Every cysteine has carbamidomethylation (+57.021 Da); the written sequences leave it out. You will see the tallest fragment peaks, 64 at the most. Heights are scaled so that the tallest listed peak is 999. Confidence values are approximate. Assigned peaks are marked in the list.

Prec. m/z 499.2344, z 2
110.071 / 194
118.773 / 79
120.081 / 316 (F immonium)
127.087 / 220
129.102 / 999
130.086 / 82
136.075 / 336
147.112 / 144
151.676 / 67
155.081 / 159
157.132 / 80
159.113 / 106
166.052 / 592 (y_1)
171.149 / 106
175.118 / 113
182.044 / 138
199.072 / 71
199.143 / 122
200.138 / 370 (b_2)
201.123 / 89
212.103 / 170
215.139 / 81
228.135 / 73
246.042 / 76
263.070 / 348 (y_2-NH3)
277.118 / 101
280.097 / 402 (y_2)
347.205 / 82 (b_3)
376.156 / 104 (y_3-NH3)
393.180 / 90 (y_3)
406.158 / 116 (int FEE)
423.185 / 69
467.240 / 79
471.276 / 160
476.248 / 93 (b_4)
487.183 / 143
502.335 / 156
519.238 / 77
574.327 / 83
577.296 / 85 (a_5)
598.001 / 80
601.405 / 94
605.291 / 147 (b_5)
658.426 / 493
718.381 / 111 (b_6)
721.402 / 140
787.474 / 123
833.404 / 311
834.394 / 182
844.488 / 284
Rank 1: AKFEELNM(+15.99)
Reliability: 99%
PTMs: oxidation on M8
Molecular formula: C43H68N10O15S
Monoisotopic mass: 996.4586 Da
Mass error: -4.4 ppm
Share of listed intensity explained: 32%
Bonds covered: 6 of 7
Measured neutral mass: 996.454 Da

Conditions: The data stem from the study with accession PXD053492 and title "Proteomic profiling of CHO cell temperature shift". The sample was prepared from Cricetulus griseus. Experimental condition: strain: CHO-K1 (monoclonal antibody producing); material: cells; medium: SFM-II; treatment: temperature shift to 31 °C. Proteins were cut into peptides with trypsin. Fragment spectra were generated by HCD and measured on Orbitrap Eclipse.